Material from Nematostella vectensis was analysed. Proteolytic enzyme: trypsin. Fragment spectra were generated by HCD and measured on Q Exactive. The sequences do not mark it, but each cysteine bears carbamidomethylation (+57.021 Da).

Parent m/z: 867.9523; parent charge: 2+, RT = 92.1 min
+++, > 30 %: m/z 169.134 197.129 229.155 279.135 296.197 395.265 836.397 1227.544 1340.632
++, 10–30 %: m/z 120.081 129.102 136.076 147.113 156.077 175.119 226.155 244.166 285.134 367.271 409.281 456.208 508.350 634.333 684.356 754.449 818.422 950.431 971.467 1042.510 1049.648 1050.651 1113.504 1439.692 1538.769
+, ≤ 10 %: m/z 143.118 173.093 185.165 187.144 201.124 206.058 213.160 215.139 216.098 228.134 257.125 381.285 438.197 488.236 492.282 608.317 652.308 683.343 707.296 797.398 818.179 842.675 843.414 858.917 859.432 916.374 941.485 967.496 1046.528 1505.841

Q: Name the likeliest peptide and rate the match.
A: VPVVINYNPSCTFPK, near certain

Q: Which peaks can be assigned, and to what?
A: 120.08 [immonium F]; 129.10 [y1-H2O]; 136.08 [immonium Y]; 147.11 [y1]; 169.13 [a2]; 185.17 [int. VI-CO]; 197.13 [b2]; 213.16 [int. VI]; 226.16 [y2-H2O]; 228.13 [int. IN]; 244.17 [y2]; 296.20 [b3]; 367.27 [a4]; 395.27 [b4]; 409.28 [int. PVVI]; 492.28 [y4]; 508.35 [b5]; 652.31 [y5]; 818.42 [y14++]; 836.40 [y7]; 859.43 [p-NH3++]; 1113.50 [y9]; 1227.54 [y10]; 1340.63 [y11]; 1439.69 [y12]; 1538.77 [y13]

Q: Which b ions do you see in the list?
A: b2, b3, b4 and b5.